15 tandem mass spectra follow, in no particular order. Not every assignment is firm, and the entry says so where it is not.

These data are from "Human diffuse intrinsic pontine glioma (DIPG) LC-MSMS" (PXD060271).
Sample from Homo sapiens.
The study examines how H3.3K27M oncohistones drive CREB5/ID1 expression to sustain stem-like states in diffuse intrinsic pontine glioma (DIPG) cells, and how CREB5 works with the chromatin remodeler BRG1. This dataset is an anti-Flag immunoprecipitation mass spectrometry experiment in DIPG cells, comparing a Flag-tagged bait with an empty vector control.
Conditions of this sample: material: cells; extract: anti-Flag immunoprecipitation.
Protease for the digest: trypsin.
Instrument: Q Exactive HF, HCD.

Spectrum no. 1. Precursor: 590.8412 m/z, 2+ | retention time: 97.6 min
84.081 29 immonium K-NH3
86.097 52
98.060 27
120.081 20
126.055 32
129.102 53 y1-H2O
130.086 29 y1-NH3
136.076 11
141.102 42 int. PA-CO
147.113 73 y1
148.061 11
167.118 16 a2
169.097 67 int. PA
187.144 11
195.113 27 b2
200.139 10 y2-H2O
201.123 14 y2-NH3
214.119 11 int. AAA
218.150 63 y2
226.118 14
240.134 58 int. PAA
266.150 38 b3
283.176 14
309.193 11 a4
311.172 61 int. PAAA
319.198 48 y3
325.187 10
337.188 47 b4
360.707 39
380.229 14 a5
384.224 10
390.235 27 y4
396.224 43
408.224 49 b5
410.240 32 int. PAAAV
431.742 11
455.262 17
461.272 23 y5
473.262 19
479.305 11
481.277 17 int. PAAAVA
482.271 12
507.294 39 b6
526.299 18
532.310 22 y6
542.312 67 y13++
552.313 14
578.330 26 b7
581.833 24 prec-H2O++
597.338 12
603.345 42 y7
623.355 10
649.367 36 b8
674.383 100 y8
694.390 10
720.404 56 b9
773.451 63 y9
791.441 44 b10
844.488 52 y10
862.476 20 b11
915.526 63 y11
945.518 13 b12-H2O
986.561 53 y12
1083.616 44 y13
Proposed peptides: {"PPAAAVAAAAATAK": "high"}
Precursor error: +5.6 ppm
Explained intensity: 79%
Protein match: Poly(U)-binding-splicing factor PUF60 (PUF60, Q9UHX1)

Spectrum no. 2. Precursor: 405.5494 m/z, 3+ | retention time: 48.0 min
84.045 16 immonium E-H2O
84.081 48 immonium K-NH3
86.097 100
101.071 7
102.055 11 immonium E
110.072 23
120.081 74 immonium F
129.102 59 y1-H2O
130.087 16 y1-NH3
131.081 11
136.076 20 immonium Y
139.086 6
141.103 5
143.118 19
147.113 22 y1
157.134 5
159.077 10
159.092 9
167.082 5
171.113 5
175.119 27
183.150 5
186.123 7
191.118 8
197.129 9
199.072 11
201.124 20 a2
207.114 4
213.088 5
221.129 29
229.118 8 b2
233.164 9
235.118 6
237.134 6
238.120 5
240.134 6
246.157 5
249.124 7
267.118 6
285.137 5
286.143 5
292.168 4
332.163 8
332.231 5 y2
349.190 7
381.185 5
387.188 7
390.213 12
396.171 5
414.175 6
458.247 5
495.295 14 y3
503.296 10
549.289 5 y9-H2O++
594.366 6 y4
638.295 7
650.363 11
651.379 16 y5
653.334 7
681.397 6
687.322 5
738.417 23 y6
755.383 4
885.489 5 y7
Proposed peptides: {"VETFSGVYK(cam)K": "fairly high"}
Precursor error: -6.5 ppm
Explained intensity: 43%
Protein match: Small ribosomal subunit protein eS7 (RPS7, P62081)

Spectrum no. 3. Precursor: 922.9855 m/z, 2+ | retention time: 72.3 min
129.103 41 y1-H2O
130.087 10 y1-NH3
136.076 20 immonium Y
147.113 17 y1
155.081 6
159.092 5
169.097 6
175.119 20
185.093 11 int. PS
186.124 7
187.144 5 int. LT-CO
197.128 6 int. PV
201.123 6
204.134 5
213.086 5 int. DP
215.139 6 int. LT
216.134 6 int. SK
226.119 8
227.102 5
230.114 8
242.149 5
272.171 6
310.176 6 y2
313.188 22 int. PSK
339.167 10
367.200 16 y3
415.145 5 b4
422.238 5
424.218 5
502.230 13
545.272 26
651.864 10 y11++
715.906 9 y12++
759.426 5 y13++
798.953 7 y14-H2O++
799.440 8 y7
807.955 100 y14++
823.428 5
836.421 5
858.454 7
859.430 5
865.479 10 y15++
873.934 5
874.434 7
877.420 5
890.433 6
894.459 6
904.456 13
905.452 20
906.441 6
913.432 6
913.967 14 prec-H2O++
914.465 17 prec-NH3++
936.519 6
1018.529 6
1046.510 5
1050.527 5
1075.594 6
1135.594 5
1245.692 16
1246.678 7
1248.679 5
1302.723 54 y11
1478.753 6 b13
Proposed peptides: {"DDPSKPVH(cam)LTAFLGYK": "medium"}

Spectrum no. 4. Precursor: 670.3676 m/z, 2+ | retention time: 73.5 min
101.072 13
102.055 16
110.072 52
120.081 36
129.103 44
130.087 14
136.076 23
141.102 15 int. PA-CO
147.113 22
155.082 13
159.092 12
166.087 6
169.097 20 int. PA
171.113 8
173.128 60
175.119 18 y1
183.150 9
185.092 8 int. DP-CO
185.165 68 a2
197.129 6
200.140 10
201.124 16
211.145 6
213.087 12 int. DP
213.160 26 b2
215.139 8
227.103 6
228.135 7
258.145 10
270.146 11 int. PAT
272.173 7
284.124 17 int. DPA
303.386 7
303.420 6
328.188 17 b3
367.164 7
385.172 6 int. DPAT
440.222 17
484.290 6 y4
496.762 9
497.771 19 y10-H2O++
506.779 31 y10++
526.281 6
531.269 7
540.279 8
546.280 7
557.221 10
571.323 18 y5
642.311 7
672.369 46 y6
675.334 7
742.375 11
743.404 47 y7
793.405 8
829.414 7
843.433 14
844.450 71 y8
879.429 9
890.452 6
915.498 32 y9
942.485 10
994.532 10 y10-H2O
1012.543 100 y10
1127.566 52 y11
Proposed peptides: {"VIDPATATSVD(-h2o)LR": "fairly high"}
Precursor error: +4.7 ppm
Explained intensity: 53%
Protein match: T-complex protein 1 subunit delta (CCT4, P50991)

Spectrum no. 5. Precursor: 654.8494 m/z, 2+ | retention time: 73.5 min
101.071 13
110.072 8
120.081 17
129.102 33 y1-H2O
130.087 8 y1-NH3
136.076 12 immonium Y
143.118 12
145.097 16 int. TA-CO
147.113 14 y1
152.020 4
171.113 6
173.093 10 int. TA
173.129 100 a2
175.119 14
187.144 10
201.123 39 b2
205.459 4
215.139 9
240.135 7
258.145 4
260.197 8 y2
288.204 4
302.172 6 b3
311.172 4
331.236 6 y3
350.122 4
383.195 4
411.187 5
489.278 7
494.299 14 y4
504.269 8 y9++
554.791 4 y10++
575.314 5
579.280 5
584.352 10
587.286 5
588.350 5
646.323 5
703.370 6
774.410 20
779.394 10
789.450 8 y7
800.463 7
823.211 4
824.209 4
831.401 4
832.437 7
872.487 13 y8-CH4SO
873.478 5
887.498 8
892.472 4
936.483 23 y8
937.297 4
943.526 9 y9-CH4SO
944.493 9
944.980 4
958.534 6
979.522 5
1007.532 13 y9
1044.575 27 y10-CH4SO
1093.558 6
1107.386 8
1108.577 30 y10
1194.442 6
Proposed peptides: {"TVTAM(ox)D(-h2o)VVYALK": "fairly high"}
Precursor error: +3.6 ppm
Explained intensity: 57%
Protein match: Histone H4 (H4C1, P62805)

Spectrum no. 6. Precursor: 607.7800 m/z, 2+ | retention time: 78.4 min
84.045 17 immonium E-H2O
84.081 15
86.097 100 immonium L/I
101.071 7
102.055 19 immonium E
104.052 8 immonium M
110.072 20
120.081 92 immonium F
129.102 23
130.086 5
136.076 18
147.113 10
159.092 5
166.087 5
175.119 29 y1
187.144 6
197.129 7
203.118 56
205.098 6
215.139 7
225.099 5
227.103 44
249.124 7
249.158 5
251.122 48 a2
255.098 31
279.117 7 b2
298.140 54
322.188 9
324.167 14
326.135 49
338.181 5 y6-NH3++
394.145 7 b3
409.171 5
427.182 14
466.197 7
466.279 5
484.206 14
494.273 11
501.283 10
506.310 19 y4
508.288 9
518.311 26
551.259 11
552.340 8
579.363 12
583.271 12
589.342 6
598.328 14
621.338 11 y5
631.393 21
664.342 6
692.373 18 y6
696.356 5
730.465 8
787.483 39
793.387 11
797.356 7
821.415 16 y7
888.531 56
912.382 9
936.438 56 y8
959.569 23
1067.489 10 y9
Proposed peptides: {"FMDEADAFLR": "high"}
Precursor error: +1.4 ppm
Explained intensity: 38%
Protein match: ATPase family AAA domain-containing protein 3B (ATAD3B, Q5T9A4)

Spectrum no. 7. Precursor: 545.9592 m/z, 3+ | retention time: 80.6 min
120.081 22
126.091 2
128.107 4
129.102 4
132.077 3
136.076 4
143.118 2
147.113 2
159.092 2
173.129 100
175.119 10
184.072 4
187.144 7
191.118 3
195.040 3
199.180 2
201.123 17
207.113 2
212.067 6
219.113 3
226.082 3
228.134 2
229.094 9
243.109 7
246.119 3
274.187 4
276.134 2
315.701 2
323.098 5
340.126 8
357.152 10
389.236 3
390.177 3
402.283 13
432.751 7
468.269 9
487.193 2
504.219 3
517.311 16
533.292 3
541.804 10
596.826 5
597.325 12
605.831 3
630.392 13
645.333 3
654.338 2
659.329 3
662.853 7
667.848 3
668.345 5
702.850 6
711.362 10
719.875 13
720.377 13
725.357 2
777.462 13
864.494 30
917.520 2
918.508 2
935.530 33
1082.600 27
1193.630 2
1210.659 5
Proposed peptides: none found

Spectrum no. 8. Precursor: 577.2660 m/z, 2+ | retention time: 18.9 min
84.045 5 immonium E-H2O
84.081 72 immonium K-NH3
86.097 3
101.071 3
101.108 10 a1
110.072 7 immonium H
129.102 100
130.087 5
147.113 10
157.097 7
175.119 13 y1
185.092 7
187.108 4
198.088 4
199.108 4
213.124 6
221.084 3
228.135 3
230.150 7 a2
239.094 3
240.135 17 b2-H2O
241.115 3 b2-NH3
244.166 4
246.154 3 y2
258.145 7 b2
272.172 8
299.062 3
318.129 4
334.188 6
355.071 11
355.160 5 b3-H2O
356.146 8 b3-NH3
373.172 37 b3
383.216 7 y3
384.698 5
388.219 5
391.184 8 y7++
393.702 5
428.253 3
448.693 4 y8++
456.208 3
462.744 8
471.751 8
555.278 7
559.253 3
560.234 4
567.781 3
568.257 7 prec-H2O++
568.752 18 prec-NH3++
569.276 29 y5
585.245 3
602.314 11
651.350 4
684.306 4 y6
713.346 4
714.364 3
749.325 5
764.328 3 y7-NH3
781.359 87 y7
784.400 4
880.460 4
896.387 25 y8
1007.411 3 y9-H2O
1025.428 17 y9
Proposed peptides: {"KEDPDGEHAR": "high"}
Precursor error: +1.3 ppm
Explained intensity: 59%
Protein match: Heterogeneous nuclear ribonucleoprotein M (HNRNPM, P52272)

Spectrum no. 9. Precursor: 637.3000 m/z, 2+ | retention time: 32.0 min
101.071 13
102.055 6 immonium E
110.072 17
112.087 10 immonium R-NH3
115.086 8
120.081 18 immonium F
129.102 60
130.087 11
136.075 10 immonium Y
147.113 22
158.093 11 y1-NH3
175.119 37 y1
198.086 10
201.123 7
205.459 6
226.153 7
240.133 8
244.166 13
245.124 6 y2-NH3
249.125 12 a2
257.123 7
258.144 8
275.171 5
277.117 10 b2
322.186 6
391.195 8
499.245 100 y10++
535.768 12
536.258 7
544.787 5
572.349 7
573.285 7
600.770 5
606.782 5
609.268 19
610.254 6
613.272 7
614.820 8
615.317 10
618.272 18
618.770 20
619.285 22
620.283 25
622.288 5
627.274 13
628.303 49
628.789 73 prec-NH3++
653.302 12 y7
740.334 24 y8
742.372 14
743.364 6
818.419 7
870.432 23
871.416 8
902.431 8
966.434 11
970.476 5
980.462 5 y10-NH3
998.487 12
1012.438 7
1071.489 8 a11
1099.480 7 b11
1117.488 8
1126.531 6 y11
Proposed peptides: {"FESR(me)SGGYGGSR": "fairly high"}
Precursor error: +0.6 ppm
Explained intensity: 38%
Protein match: Cold-inducible RNA-binding protein (CIRBP, Q14011)

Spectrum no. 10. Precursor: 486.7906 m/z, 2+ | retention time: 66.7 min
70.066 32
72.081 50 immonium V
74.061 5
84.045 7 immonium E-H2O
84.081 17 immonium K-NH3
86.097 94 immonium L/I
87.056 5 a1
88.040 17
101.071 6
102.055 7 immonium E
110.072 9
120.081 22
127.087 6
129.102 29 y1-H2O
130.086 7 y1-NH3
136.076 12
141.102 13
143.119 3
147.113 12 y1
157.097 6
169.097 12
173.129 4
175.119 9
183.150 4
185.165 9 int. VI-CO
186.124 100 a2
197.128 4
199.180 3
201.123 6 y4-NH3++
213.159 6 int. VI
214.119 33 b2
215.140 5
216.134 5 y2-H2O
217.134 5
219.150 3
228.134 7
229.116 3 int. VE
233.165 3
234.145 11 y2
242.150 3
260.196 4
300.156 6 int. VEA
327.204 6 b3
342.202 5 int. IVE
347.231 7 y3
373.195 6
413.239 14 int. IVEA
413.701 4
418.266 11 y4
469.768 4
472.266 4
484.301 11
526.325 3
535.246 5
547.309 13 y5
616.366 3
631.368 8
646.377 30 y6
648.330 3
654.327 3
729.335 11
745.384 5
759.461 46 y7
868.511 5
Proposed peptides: {"NVIVEALSK": "high"}
Precursor error: +1.5 ppm
Explained intensity: 66%
Protein match: Lupus La protein (SSB, P05455)

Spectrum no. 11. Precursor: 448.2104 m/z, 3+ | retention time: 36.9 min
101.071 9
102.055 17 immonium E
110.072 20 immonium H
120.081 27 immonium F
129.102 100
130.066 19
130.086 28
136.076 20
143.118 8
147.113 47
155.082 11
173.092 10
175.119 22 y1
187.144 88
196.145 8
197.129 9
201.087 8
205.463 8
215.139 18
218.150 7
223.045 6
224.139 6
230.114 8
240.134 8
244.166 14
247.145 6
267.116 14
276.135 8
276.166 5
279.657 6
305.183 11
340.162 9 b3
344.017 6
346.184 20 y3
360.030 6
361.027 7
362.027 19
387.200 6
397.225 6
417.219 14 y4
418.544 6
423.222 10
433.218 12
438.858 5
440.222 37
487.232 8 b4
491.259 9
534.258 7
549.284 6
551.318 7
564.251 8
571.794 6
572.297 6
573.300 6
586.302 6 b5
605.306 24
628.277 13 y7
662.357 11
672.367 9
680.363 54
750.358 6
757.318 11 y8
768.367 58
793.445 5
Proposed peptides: {"TTHFVEGGD(-h2o)AGNR": "medium"}

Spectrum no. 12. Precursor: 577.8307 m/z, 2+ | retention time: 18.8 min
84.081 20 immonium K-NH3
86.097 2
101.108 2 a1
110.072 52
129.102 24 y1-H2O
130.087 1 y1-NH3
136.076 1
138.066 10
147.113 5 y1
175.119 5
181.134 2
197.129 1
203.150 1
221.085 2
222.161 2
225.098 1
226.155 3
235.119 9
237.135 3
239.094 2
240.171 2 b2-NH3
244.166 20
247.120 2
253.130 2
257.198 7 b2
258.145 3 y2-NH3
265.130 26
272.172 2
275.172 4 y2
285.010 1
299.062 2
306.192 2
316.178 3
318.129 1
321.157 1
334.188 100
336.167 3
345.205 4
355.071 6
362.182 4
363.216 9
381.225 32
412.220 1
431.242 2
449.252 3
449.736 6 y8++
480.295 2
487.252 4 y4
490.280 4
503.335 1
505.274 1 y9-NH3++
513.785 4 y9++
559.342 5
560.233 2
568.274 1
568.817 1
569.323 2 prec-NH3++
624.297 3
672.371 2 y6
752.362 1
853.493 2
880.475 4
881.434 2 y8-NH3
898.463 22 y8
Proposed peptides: {"KKPEGKPDQK": "high"}
Precursor error: +1.1 ppm
Explained intensity: 24%
Protein match: Matrin-3 (MATR3, P43243)

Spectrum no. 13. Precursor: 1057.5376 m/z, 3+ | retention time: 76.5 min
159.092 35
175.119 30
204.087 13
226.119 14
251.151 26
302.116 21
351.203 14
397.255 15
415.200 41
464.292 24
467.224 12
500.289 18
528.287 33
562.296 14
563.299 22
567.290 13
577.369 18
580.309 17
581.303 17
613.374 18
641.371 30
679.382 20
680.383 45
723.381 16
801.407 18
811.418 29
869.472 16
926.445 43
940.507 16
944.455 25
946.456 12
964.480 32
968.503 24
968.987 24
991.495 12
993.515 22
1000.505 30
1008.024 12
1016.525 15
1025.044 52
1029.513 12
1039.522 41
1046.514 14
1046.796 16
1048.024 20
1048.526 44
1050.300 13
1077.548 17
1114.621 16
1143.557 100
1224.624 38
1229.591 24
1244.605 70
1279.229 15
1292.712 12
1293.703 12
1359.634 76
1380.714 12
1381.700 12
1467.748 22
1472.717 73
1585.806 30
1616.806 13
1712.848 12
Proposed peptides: not identified

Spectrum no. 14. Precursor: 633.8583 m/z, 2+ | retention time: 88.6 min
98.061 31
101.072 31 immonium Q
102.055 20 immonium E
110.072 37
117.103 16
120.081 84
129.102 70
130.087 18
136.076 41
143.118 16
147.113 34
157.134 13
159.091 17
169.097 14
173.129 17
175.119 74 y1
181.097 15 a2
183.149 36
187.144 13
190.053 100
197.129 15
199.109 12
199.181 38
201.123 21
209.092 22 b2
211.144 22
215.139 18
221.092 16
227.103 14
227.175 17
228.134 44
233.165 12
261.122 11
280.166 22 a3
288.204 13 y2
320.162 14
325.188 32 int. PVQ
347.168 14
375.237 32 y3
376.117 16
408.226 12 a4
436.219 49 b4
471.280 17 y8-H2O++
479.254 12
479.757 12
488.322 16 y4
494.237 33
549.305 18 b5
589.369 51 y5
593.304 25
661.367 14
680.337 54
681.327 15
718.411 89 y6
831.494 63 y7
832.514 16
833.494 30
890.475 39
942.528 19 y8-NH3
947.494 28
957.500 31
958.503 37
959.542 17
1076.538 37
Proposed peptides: {"(pyro)-EPVQLETLSIR": "medium"}

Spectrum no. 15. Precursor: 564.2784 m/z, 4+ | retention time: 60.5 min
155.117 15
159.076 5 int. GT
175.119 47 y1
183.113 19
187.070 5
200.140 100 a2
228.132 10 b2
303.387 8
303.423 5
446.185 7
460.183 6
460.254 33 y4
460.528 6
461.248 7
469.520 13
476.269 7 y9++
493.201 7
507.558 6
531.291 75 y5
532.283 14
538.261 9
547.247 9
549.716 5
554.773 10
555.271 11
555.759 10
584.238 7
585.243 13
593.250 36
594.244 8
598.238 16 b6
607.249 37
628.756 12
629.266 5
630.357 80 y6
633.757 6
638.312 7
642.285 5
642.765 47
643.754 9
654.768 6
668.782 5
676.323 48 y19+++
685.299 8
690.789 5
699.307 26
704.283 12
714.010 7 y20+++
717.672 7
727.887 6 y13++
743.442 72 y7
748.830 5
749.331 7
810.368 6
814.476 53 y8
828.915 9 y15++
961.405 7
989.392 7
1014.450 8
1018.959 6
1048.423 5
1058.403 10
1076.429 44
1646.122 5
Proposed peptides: {"NID(-h2o)DGTSDRPYSHALVAGIDR": "very low", "NIDD(-h2o)GTSDRPYSHALVAGIDR": "very low", "NIDDGT(-h2o)SDRPYSHALVAGIDR": "very low", "NIDDGTSD(-h2o)RPYSHALVAGIDR": "very low"}
Same sequence; the site is what is uncertain.
Protein match: Large ribosomal subunit protein eL27 (RPL27, P61353)